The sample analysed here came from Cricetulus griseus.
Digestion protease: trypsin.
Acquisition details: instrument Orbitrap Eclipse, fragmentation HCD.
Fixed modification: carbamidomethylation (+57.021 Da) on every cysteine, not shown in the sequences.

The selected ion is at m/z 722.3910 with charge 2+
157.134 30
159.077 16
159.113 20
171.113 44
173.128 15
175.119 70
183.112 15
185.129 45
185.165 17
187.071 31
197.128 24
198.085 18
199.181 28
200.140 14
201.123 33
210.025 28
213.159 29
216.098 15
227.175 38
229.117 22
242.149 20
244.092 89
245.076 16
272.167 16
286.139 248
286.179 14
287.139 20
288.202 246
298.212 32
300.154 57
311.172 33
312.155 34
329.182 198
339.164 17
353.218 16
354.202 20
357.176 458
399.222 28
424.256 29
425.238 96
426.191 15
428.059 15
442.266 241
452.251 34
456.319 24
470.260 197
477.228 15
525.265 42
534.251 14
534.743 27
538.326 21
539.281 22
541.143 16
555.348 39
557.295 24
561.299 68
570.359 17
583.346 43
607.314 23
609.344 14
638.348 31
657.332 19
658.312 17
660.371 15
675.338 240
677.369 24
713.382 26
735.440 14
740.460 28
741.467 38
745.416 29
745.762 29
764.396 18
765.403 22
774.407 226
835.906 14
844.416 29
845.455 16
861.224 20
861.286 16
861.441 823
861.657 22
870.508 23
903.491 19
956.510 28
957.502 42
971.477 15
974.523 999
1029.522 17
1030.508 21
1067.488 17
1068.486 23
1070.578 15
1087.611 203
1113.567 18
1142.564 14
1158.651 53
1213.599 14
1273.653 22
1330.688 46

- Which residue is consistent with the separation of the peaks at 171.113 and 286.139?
  The gap is 115.026, which matches aspartate (D), residue mass 115.027.

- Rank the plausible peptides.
    LGDAILSVNGTDLR: 99%

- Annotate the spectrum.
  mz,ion
974.523,y9+
861.441,y8+
357.176,b4+
286.139,b3+
288.202,y2+
442.266,a5+
675.338,y6+
774.407,y7+
1087.611,y10+
329.182,a4+
470.260,b5+
244.092,int GDA
175.119,y1+
561.299,y5+
300.154,int DAI
1158.651,y11+
1330.688,y13+
185.129,int AI
171.113,b2+
583.346,b6+
957.502,y9-NH3+
555.348,a6+
227.175,int IL
452.251,b5-H2O+
201.123,int LS
298.212,int AIL
187.071,int DA
157.134,int AI-CO
844.416,y8-NH3+
199.181,int IL-CO
956.510,y9-H2O+
713.382,parent-H2O++
229.117,int DL
657.332,y6-H2O+
339.164,b4-H2O+
658.312,y6-NH3+
159.077,int GT
173.128,int LS-CO
183.112,int LS-H2O
1070.578,y10-NH3+

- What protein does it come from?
  Beta-2-syntrophin (A0A8C2MIW2), residues 151 to 164; number of other genes with the same peptide: 1.

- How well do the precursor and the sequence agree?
  The computed m/z is 722.3937; the error is therefore -3.8 ppm.

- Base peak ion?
  m/z 974.523 is labelled y9+, which refers to the last 9 residues (LSVNGTDLR), charge 1+.

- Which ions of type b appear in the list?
  b2, b3, b4, b5 and b6.